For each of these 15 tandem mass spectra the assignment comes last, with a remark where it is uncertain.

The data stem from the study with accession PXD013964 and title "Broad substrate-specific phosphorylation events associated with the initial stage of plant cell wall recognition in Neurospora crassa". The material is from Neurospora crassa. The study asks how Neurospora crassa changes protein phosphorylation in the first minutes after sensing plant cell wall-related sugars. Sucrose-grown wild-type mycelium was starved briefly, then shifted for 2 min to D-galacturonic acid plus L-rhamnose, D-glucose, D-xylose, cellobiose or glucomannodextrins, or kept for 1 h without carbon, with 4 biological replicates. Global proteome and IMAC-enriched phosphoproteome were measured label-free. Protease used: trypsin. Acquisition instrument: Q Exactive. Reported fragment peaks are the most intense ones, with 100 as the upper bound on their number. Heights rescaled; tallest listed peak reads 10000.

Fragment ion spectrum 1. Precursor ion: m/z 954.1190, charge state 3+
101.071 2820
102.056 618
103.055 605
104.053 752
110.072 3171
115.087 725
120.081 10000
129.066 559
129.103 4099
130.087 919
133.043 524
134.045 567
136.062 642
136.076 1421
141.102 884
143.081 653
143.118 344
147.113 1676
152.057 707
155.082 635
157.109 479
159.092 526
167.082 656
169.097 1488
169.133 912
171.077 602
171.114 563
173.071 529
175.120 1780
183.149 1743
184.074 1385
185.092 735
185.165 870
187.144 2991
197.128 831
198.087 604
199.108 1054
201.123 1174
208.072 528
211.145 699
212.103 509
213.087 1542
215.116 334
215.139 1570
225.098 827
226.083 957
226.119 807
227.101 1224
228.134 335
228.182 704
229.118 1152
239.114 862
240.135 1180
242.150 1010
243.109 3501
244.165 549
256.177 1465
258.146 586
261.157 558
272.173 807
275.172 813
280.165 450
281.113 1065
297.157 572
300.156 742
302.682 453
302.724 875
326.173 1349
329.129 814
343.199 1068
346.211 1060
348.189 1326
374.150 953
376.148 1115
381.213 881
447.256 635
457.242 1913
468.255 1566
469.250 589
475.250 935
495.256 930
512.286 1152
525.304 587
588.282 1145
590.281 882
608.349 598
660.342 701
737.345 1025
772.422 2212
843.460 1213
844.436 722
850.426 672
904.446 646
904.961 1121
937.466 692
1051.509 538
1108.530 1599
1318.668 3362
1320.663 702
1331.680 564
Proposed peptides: none found

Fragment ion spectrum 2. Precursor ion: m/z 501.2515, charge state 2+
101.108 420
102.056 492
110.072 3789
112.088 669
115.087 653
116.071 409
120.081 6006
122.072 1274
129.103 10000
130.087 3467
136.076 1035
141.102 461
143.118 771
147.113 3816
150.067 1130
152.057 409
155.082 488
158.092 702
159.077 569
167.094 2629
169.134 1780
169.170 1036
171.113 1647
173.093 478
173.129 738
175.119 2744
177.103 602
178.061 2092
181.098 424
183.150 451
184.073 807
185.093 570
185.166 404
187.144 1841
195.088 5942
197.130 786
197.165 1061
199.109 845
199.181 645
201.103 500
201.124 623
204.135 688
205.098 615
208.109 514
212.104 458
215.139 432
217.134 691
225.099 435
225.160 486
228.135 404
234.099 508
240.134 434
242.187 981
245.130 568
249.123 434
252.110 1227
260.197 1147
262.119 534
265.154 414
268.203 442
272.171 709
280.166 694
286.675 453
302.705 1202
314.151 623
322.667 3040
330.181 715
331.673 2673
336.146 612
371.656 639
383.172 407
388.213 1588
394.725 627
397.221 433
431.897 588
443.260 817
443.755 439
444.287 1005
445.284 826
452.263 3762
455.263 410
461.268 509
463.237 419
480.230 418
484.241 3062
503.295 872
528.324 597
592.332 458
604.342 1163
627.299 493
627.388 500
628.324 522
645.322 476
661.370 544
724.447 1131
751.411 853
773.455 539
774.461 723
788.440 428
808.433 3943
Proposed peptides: unidentified

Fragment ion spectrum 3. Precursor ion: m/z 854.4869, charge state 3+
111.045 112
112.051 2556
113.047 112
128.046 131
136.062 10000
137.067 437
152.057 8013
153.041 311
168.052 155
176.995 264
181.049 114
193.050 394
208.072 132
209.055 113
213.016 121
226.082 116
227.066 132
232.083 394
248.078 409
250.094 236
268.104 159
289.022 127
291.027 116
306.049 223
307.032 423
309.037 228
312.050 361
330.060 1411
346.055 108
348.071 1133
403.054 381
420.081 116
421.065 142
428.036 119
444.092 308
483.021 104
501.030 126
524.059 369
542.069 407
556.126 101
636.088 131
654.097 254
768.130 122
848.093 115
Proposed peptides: no reliable match

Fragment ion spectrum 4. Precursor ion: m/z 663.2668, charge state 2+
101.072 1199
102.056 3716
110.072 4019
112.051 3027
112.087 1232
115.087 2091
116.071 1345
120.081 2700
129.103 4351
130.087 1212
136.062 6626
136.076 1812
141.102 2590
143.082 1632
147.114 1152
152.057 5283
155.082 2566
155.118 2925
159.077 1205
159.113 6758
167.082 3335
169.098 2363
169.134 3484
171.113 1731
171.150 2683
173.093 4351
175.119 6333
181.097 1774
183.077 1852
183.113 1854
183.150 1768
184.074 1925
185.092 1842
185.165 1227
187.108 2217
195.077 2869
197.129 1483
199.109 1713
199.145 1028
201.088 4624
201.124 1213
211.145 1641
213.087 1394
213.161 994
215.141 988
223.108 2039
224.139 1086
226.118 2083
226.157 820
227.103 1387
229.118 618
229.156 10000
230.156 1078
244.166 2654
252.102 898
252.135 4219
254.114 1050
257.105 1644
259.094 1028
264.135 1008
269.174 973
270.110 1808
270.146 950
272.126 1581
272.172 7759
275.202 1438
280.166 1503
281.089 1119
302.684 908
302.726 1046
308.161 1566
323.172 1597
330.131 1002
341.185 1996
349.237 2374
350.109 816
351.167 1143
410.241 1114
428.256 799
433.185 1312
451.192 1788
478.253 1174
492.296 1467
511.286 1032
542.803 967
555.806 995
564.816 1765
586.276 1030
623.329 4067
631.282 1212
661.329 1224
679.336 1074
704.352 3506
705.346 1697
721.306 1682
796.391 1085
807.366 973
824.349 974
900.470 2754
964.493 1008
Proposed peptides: unidentified

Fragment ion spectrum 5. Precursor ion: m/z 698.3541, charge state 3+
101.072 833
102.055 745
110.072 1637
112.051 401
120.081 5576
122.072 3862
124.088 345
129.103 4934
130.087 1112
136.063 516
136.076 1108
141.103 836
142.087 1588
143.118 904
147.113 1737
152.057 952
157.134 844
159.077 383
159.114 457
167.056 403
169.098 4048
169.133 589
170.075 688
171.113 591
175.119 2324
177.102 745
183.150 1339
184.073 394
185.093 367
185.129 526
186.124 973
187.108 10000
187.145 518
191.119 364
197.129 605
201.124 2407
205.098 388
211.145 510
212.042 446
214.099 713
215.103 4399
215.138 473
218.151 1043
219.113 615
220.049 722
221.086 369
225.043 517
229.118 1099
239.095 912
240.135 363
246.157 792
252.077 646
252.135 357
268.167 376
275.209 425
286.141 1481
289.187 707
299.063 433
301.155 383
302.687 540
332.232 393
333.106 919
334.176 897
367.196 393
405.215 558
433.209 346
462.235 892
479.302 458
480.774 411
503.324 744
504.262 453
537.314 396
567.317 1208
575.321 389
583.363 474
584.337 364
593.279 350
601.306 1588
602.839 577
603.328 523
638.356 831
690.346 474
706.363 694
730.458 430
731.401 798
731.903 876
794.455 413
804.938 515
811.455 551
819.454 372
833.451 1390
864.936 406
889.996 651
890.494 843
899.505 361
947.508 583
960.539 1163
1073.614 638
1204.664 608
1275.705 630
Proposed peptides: unassigned

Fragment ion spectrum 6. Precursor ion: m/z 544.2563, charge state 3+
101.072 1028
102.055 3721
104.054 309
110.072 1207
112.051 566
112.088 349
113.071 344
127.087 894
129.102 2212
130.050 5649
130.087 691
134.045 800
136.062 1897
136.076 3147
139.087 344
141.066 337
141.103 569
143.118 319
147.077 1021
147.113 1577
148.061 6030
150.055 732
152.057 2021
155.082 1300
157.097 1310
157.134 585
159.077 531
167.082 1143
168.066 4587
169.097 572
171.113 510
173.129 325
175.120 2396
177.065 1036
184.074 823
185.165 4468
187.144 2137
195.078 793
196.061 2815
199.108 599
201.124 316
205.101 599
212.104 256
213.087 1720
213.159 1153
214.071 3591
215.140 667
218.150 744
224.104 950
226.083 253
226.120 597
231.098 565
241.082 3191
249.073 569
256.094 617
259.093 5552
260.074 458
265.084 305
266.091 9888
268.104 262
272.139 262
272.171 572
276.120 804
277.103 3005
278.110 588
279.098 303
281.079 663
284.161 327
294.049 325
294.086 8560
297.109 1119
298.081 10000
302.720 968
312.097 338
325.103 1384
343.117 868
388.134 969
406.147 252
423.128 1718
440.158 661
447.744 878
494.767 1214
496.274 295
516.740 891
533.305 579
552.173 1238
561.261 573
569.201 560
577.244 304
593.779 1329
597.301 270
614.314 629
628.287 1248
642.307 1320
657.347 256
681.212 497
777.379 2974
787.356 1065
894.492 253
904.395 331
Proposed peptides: unassigned

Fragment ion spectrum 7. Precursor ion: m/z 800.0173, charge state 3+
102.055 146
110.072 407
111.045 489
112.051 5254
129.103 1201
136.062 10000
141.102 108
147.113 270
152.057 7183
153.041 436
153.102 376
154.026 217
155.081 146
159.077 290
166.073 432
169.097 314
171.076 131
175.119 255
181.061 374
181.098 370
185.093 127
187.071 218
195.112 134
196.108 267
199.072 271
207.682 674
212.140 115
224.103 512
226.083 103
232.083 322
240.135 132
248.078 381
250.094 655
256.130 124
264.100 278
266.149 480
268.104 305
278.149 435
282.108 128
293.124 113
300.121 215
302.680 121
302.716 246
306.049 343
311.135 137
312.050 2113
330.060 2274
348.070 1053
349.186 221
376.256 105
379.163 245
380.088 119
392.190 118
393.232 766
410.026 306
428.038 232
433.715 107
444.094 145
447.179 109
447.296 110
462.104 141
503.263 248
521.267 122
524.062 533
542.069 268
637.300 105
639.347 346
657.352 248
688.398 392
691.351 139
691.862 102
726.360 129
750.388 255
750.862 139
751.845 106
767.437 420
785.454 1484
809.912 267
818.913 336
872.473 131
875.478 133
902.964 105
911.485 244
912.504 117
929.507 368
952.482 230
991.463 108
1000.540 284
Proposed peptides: not identified

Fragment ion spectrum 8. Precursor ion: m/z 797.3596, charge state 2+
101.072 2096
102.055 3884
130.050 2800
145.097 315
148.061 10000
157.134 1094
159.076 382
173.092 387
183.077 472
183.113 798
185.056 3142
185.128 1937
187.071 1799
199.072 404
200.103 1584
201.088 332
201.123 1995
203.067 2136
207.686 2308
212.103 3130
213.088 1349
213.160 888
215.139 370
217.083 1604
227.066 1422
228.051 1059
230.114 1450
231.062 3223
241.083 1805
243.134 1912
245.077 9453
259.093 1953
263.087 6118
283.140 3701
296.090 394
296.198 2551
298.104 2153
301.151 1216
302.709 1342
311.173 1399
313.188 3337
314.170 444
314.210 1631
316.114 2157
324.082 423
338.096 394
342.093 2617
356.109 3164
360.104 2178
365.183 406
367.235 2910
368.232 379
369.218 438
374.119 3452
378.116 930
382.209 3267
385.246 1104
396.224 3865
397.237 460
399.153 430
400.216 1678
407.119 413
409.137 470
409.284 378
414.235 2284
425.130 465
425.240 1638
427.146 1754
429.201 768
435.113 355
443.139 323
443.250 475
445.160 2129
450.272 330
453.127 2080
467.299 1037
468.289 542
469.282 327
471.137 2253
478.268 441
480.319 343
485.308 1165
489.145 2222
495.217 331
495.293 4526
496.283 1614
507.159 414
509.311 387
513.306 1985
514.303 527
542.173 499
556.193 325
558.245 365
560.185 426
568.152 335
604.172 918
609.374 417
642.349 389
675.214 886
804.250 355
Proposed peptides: unassigned

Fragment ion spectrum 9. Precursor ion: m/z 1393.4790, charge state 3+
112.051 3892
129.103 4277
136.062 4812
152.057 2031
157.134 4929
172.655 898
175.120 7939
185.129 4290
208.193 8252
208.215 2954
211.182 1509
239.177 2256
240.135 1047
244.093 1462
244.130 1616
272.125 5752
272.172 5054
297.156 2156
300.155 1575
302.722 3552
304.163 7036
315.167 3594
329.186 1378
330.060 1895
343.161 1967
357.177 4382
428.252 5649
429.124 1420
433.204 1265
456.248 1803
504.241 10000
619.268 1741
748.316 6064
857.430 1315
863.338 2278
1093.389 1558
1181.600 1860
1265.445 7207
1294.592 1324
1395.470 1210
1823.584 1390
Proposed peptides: {"LADGVTEEDEEKDDDADS(+79.97)MLDS(+79.97)DEEGDDDDEDAEER": "50%", "LADGVT(+79.97)EEDEEKDDDADS(+79.97)MLDSDEEGDDDDEDAEER": "25%", "LADGVT(+79.97)EEDEEKDDDADSMLDS(+79.97)DEEGDDDDEDAEER": "15%"}
The doubt is over which residue is modified.
Protein's organism: Neurospora crassa
Assigned peaks for the first candidate: 504.241 is y4; 175.120 is y1; 1265.445 is y11; 304.163 is y2; 748.316 is y6; 272.125 is int(DGV); 428.252 is a5; 157.134 is a2; 357.177 is b4; 185.129 is b2; 863.338 is y7; 343.161 is int(ADGV); 456.248 is b5; 619.268 is y5; 244.130 is int(KD); 300.155 is b3; 1093.389 is y9; 244.093 is int(ADG); 433.204 is y3

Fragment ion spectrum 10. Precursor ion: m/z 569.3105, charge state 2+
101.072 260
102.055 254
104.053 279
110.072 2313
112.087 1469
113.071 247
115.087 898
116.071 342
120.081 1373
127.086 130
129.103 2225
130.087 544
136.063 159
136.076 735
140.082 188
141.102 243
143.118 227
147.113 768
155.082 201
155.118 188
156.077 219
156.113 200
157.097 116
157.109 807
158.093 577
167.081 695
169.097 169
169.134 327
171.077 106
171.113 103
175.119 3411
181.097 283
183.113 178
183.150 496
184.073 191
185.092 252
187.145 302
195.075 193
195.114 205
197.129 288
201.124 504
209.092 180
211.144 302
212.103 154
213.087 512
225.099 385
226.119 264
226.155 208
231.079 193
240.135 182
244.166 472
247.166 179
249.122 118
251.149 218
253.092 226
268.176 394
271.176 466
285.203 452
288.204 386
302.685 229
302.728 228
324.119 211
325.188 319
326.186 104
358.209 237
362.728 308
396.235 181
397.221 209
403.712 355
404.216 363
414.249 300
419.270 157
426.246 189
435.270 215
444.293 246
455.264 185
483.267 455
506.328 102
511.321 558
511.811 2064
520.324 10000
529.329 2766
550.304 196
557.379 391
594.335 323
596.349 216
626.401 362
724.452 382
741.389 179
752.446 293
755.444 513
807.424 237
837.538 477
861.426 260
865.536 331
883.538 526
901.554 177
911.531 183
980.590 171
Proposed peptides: {"RKES(+79.97)LGVLR": "98%"}
Formula: C45H85N16O16P
Calculated mass: 1136.6067 Da
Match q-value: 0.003
Protein's organism: Neurospora crassa
Assigned peaks: 520.324 is precursor-H3PO4++; 175.119 is y1; 112.087 is imm R-NH3; 157.109 is y1-H2O; 158.093 is y1-NH3; 883.538 is y8-H3PO4; 755.444 is y7-H3PO4; 271.176 is y2-NH3; 483.267 is b4-H3PO4; 285.203 is b2; 268.176 is b2-NH3; 557.379 is y5; 288.204 is y2; 626.401 is y6-H3PO4; 865.536 is b8-H3PO4; 414.249 is b3; 752.446 is b7-H3PO4; 102.055 is imm E; 444.293 is y4; 596.349 is b5-H3PO4; 397.221 is b3-NH3; 396.235 is b3-H2O

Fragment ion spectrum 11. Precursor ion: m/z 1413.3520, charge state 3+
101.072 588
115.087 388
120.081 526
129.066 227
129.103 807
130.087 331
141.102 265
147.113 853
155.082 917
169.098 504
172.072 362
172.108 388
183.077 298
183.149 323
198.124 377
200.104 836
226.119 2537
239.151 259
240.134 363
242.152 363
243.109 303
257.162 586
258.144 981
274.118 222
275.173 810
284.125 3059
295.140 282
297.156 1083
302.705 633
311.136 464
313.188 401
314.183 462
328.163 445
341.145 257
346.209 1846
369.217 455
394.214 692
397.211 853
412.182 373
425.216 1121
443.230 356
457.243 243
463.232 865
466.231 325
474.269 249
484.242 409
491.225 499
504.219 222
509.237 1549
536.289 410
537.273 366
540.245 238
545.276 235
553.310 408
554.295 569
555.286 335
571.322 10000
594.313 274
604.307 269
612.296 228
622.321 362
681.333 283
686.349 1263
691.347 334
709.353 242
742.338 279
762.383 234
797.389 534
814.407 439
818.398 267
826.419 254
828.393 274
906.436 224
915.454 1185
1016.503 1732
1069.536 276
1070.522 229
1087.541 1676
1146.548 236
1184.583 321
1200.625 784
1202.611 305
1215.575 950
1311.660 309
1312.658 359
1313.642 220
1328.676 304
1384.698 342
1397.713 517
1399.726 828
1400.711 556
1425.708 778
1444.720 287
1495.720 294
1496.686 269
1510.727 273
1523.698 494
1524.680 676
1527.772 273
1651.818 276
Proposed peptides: no confident match

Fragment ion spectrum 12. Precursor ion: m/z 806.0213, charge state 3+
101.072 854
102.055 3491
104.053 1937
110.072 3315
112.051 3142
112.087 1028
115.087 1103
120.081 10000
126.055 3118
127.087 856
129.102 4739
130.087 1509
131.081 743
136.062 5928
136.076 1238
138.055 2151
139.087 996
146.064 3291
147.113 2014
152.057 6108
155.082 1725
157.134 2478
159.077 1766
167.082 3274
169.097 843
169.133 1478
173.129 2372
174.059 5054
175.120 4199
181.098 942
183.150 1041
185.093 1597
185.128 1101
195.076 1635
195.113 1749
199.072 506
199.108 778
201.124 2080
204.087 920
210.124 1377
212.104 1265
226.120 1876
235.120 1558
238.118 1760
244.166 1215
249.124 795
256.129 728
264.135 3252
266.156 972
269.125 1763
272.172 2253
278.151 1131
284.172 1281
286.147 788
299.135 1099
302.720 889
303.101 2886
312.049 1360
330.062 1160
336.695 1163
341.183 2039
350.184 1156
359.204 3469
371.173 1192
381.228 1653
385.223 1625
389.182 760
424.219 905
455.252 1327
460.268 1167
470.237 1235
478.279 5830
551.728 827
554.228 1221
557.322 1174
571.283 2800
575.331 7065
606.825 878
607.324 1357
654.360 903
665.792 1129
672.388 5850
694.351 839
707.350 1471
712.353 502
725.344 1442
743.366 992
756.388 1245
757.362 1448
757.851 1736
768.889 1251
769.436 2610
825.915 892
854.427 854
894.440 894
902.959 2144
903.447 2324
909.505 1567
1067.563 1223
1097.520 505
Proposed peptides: unknown

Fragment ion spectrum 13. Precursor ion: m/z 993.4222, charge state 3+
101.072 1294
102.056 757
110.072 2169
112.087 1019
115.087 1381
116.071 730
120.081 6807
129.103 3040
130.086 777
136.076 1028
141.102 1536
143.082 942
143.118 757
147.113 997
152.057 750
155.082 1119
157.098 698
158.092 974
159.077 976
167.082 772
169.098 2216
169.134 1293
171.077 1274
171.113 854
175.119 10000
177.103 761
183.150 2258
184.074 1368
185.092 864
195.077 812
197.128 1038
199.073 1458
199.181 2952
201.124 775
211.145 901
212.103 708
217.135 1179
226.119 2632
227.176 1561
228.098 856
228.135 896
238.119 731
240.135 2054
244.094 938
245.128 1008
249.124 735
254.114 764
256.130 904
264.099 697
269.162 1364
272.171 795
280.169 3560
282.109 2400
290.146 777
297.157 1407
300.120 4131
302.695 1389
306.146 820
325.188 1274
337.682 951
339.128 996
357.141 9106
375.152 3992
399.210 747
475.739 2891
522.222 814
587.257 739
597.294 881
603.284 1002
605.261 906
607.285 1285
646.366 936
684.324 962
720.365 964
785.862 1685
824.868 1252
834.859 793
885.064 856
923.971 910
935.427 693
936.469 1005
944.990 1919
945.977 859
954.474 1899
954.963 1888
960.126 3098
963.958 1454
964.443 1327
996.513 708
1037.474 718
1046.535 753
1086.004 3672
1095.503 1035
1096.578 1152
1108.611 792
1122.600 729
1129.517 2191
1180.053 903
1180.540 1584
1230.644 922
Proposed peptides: {"(+42.01)-SSTGFTSPFGNANPFGSSGRS(+79.97)ESGPMHR": "35%", "(+42.01)-SSTGFTSPFGNANPFGS(+79.97)SGRSESGPMHR": "25%", "(+42.01)-SSTGFTSPFGNANPFGSS(+79.97)GRSESGPMHR": "25%"}
The doubt is over which residue is modified.
Protein's organism: Neurospora crassa
Assigned peaks for the first candidate: 175.119 is y1; 357.141 is b4-H2O; 120.081 is imm F; 300.120 is b3-H2O; 375.152 is b4; 1086.004 is y21-H3PO4++; 1129.517 is y22-H3PO4++; 110.072 is imm H; 785.862 is y15-H3PO4++; 199.073 is b2-H2O; 1095.503 is y10-H3PO4; 112.087 is imm R-NH3; 158.092 is y1-NH3; 684.324 is y6; 605.261 is b6-H2O; 1180.053 is y23-H3PO4++; 597.294 is y5; 306.146 is int(TGF); 522.222 is b5; 834.859 is y15++; 102.056 is a1; 1037.474 is y20-H3PO4++; 935.427 is y18-H3PO4++

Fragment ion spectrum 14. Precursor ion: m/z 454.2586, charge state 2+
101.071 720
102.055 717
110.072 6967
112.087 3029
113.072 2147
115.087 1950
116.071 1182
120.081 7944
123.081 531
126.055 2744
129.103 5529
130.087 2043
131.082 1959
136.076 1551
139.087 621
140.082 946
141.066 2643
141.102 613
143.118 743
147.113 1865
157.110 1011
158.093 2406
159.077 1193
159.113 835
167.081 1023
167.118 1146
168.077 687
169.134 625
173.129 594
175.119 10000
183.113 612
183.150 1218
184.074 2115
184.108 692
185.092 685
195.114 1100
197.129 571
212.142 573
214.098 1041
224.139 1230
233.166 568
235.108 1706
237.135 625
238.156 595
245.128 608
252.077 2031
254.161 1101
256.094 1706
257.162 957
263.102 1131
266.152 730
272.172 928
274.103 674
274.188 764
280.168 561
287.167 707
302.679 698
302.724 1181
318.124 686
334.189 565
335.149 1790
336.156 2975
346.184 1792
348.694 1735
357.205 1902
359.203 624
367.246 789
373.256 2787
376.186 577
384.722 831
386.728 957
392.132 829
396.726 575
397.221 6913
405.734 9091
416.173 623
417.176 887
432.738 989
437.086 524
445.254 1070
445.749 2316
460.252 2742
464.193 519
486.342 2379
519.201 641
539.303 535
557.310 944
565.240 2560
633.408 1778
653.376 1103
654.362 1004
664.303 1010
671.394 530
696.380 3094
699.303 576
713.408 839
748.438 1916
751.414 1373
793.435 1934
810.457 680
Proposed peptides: {"GTDFIVVR isolated at M+1": "90%"}
Formula: C41H67N11O12
Calculated mass: 905.4971 Da
Assigned peaks: 175.119 is y1; 120.081 is imm F; 112.087 is imm R-NH3; 373.256 is y3; 141.066 is b2-H2O; 158.093 is y1-NH3; 486.342 is y4; 131.082 is a2; 748.438 is y6; 633.408 is y5; 256.094 is b3-H2O; 159.077 is b2; 157.110 is y1-H2O; 257.162 is y2-NH3; 274.188 is y2; 274.103 is b3; 376.186 is int(DFI)

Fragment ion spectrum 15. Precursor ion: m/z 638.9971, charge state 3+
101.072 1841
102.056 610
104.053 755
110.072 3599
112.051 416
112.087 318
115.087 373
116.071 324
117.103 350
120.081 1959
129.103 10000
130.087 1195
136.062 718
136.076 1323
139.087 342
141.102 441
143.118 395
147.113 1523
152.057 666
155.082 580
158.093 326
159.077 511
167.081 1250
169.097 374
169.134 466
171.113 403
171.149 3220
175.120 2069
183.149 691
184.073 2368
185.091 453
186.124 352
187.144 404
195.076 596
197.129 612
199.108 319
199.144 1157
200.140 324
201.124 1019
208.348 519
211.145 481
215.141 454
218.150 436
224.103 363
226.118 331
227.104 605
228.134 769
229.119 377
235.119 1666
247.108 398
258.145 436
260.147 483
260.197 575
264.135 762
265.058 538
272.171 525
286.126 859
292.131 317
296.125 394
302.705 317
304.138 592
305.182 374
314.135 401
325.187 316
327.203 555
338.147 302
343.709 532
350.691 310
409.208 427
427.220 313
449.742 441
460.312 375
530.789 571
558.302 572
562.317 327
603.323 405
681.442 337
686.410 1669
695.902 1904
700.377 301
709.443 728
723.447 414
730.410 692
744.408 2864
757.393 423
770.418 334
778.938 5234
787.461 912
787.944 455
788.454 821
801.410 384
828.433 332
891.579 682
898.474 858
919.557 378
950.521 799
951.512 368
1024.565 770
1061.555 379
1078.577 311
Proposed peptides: no reliable match